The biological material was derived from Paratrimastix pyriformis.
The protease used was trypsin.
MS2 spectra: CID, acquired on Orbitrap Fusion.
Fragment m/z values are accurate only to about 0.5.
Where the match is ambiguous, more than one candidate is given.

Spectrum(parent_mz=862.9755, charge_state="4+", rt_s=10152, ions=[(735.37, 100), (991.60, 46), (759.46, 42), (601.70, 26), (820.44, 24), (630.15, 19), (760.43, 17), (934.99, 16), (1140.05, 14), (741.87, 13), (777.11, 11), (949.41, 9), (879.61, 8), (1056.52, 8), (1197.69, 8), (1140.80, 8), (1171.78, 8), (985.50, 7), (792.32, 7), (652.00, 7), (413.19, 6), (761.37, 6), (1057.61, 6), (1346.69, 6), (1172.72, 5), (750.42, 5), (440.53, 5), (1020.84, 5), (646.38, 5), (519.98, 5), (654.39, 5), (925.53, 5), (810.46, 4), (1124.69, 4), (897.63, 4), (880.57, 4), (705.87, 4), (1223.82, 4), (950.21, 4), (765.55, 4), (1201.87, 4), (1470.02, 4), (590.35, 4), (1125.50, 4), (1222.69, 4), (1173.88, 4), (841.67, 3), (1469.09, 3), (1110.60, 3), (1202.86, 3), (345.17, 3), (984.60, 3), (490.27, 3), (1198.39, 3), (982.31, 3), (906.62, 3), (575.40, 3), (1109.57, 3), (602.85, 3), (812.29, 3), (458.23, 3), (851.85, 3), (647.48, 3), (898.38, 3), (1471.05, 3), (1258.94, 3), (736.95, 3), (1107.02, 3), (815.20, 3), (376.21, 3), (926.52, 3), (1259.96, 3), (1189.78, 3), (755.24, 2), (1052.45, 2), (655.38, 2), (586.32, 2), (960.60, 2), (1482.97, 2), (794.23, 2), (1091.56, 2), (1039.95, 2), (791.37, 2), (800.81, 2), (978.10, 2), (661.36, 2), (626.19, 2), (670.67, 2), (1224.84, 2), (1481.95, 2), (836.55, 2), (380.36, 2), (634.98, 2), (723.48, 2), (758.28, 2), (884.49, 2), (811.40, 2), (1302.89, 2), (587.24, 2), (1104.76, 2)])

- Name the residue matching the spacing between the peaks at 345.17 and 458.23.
  gap=113.06; residue=leucine or isoleucine (L/I); residue mass=113.08

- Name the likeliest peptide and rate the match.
  [TMT6plex]-MVDALPSLDPAAAAEEGIPIGPPQPQPVLGLR [very strong]

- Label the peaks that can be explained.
  y_3 = 345.17, y_4 = 458.23, b_3 = 575.40, y_11²⁺ = 601.70, y_12²⁺ = 630.15, b_4 = 646.38, y_6 = 654.39, y_6+i = 655.38, y_14²⁺ = 735.37, b_13²⁺ = 741.87, b_5 = 759.46, b_5+i = 760.43, b_14²⁺ = 777.11, y_16²⁺ = 820.44, y_8 = 879.61, y_8+i = 880.57, y_18²⁺ = 949.41, y_19²⁺ = 984.60, b_8 = 1056.52, b_8+i = 1057.61, y_23²⁺ = 1140.05, b_9 = 1171.78, b_9+i = 1172.72, y_11 = 1201.87, y_11+i = 1202.86

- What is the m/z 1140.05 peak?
  The peak at m/z 1140.05 is assigned to y_23²⁺, which represents the last 23 residues (PAAAAEEGIPIGPPQPQPVLGLR), charge 2+.

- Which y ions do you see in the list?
  y3, y4, y6, y8, y11, y12, y14, y16, y18, y19 and y23.

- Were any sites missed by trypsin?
  There are none.